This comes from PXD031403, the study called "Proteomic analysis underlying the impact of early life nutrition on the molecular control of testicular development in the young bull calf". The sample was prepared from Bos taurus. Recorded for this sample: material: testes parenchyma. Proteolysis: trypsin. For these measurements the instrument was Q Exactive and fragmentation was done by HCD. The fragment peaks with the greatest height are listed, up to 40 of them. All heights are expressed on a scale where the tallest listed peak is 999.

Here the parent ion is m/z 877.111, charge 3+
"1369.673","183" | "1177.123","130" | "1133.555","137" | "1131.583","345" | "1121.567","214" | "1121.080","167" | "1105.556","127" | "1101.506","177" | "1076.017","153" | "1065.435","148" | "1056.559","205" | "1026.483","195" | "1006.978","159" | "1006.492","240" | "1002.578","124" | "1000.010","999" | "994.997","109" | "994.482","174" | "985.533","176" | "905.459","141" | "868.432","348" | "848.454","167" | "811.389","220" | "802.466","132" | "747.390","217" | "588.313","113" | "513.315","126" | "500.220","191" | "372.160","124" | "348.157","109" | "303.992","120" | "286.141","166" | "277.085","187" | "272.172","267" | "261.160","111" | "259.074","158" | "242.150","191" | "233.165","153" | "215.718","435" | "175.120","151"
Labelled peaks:
175.12: y1 +R
588.31: y5
848.45: y7 +FL
1131.58: y10 +PAD
1000.01: y18^2
1056.56: y19^2 +L
747.39: y20^3 +Q
1177.12: y21^2 +I
277.09: b2 +EM[+15.9949]
259.07: b2-H2O
372.16: b3-H2O
500.22: b4-H2O
868.43: b8-H2O
1121.57: b10-H2O
233.17: int(FL-CO)
242.15: int(IQ)
261.16: int(FL)
Top hit: EM[+15.9949]IQLPGTRPMLDPADFLGLQDR (high, 90%)
Modified residues: oxidation on M2
Elemental formula: C114H185N31O36S2
Monoisotopic mass: 2628.3040 Da
Intensity explained: 50%
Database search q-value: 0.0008
Protein match: NADPH:adrenodoxin oxidoreductase, mitochondrial (FDXR, P08165)